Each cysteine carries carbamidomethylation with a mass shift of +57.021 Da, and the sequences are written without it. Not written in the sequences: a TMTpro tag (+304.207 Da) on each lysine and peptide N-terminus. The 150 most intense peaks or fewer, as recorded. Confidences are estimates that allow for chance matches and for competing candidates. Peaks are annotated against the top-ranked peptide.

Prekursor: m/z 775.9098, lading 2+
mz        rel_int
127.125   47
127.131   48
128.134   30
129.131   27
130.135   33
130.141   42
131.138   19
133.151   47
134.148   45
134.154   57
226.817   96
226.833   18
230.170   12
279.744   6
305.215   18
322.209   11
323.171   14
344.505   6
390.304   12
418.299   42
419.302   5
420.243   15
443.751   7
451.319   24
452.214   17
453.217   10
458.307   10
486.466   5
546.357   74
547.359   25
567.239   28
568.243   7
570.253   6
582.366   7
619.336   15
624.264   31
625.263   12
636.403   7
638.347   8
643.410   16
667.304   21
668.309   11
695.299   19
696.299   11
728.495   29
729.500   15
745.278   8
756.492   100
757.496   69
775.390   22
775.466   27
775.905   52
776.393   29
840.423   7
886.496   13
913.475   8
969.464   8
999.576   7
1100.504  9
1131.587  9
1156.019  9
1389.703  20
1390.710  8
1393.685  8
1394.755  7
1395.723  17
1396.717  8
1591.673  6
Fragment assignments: 451.319 -> y1 +K; 582.366 -> y2 +M; 913.475 -> y4 +W[+15.9949]E; 1131.587 -> y6 +AF; 420.243 -> b1 +D; 638.347 -> b3 +AF; 840.423 -> b4 +W[+15.9949]; 969.464 -> b5 +E; 1100.504 -> b6 +M; 305.215 -> tag ion; 127.125 -> reporter ion; 127.131 -> reporter ion; 128.134 -> reporter ion; 129.131 -> reporter ion; 130.135 -> reporter ion; 130.141 -> reporter ion; 131.138 -> reporter ion; 133.151 -> reporter ion; 134.148 -> reporter ion; 134.154 -> reporter ion
Likeliest peptide: DAFW[+15.9949]EMK (40%); alternatively something unlisted (60%)
Neutral mass: 1549.805 Da

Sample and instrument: For digestion, trypsin was used. Spectrometer: Orbitrap Fusion Lumos.